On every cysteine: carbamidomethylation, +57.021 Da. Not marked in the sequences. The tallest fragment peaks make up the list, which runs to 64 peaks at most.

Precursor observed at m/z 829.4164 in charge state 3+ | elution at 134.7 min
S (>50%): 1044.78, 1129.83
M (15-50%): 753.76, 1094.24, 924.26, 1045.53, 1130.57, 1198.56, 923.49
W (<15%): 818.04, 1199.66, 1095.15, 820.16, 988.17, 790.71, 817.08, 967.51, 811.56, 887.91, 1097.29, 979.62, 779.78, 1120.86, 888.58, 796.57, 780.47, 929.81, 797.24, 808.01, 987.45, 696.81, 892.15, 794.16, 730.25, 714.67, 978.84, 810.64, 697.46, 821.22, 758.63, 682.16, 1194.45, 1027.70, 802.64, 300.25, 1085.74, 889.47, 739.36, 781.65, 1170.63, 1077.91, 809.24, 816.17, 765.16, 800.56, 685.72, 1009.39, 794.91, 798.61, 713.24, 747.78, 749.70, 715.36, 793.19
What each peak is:
300.25	b3
739.36	b14^2+
753.76	y20^3+
887.91	y15^2+
923.49	y16^2+
987.45	y17^2+
1009.39	y8
1044.78	y18^2+
1094.24	y19^2+
1097.29	b20^2+
1129.83	y20^2+
1170.63	b21^2+
Likeliest peptide: VEAVNQADAIIHDTESKLEEFK (0.99)
Molecular formula: C108H172N28O39; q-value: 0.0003; Residues whose order the peaks leave open: V1-E2, D8-T14, E15-E20

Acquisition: Sample organism: Magallana gigas. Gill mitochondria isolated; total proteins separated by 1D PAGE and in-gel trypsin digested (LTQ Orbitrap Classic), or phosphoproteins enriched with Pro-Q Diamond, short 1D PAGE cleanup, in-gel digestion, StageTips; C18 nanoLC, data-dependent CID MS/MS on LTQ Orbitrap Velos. Protein digestion was performed with trypsin. The fragments were produced by CID. Expect fragment mass errors of up to 0.5 m/z.